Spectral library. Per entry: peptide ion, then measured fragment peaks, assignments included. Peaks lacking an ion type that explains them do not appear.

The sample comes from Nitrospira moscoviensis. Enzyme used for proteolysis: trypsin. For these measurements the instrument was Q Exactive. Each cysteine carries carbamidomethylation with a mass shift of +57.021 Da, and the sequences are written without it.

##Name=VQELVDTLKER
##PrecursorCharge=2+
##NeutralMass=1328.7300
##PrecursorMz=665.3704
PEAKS
(112.086,11) [imm(R-NH3)]
(175.118,100) [y1]
(211.108,43) [b2-NH3]
(228.133,90) [b2]
(304.162,13) [y2]
(357.174,48) [b3]
(432.255,13) [y3]
(545.340,14) [y4]
(606.829,20) [y10-H2O++]
(607.323,28) [y10-NH3++]
(646.383,51) [y5]
(761.409,60) [y6]
(860.470,54) [y7]
(973.564,40) [y8]
(1084.581,14) [y9-H2O]
(1102.600,68) [y9]
Posterior probability: 0.99

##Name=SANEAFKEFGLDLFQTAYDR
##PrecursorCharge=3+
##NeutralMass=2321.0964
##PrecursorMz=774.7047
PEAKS
(175.118,99) [y1]
(186.086,9) [AN internal]
(201.122,17) [LD-CO internal]
(216.097,10) [NE-CO internal]
(226.081,9) [NE-H2O internal]
(229.118,14) [LD internal]
(233.164,11) [LF-CO internal]
(244.091,30) [NE internal]
(261.158,10) [LF internal]
(273.118,22) [b3]
(276.133,9) [FQ internal]
(276.169,14) [FK internal]
(286.138,19) [GLD internal]
(290.145,15) [y2]
(297.117,8) [ANE-H2O internal]
(315.127,22) [ANE internal]
(368.175,19) [y6-H2O++]
(402.163,14) [b4]
(405.212,8) [FKE internal]
(433.202,11) [FGLD internal]
(436.183,9) [y3-NH3]
(453.206,38) [y3]
(455.188,8) [b5-H2O]
(456.173,8) [b5-NH3]
(473.196,10) [b5]
(524.243,51) [y4]
(607.282,7) [y5-H2O]
(620.265,7) [b6]
(625.291,100) [y5]
(735.340,20) [y6-H2O]
(736.320,37) [y6-NH3]
(753.347,83) [y6]
(877.398,19) [b8]
(883.399,8) [y7-NH3]
(900.416,86) [y7]
(1013.501,20) [y8]
(1024.471,11) [b9]
(1081.483,9) [b10]
(1128.522,24) [y9]
(1298.623,9) [y11]
(1309.593,29) [b12]
(1445.712,9) [y12]
Posterior probability: 0.99

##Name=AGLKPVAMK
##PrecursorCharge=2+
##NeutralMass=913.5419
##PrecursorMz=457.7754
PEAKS
(70.065,6) [imm(P)]
(84.081,35) [imm(K-NH3)]
(86.097,29) [imm(L/I)]
(101.071,2) [a2]
(101.107,2) [imm(K)]
(104.053,24) [imm(M)]
(129.065,3) [b2]
(129.102,100) [y1-H2O]
(130.086,24) [y1-NH3]
(147.112,31) [y1]
(169.133,5) [PV-CO internal]
(197.127,7) [PV internal]
(203.084,2) [AM internal]
(242.184,4) [LK internal]
(260.142,1) [y2-H2O]
(268.164,20) [PVA internal]
(273.159,2) [y5++]
(278.153,8) [y2]
(299.205,1) [GLK internal]
(325.222,2) [KPV internal]
(337.204,3) [y6++]
(349.188,10) [y3]
(370.242,2) [b4]
(396.258,5) [GLKP internal]
(399.203,5) [PVAM internal]
(422.256,6) [y8++]
(448.258,2) [y4]
(545.310,22) [y5]
(566.360,5) [b6]
(637.401,8) [b7]
(673.399,8) [y6]
Posterior probability: 0.99

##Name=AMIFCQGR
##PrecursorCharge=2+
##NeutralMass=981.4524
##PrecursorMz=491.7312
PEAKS
(84.045,6) [imm(Q-NH3)]
(86.097,100) [imm(L/I)]
(112.087,13) [imm(R-NH3)]
(120.080,32) [imm(F)]
(158.092,9) [y1-NH3]
(175.090,26) [a2]
(175.119,23) [y1]
(203.084,25) [b2]
(520.225,21) [y4]
(667.291,21) [y5]
(780.371,20) [y6]
Posterior probability: 0.98